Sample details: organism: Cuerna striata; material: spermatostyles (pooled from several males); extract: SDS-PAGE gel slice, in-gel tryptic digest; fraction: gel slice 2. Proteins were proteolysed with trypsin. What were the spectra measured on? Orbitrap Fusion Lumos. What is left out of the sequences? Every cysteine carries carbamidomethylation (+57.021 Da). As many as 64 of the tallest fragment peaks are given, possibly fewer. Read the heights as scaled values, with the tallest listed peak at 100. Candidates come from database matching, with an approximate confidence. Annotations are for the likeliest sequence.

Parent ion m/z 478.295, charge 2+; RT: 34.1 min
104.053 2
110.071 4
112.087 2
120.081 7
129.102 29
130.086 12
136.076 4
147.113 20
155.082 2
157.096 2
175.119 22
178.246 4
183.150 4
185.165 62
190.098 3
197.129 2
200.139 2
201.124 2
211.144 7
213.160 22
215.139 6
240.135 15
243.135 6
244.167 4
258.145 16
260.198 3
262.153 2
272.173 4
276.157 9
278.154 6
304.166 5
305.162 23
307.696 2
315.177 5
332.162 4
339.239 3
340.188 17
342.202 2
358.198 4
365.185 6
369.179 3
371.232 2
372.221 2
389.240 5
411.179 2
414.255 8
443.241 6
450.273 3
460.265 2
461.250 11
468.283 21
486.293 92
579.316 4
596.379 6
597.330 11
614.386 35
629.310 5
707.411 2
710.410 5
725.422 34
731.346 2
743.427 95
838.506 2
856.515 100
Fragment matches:
y(7): 856.515
y(6): 743.427
y(4): 486.293
a(2): 185.165
y(5): 614.386
y(6)-H2O: 725.422
y(1)-H2O: 129.102
b(2): 213.160
y(4)-H2O: 468.283
y(1): 147.113
internal PLE: 340.188
y(2)-H2O: 258.145
y(1)-NH3: 130.086
y(2): 276.157
internal PL: 211.144
internal LE-CO: 215.139
y(5)-H2O: 596.379
internal LE: 243.135
y(3): 389.240
internal PL-CO: 183.150
internal KPL: 339.239
b(3): 342.202
y(7)-H2O: 838.506
y(3)-H2O: 371.232
y(5)²⁺: 307.696
y(6)²⁺: 372.221
Possible sequences:
1. VLEKPLEK, probability 0.99
Mods: none; Theoretical neutral mass: 954.5750 Da; Matched intensity: 75%; Cleavages seen: 7 of 7; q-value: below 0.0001; Source protein: Uncharacterized protein (g.22145, A0A1B6GCI3); Observed mass: 954.575 Da; Residues the ladder does not order: none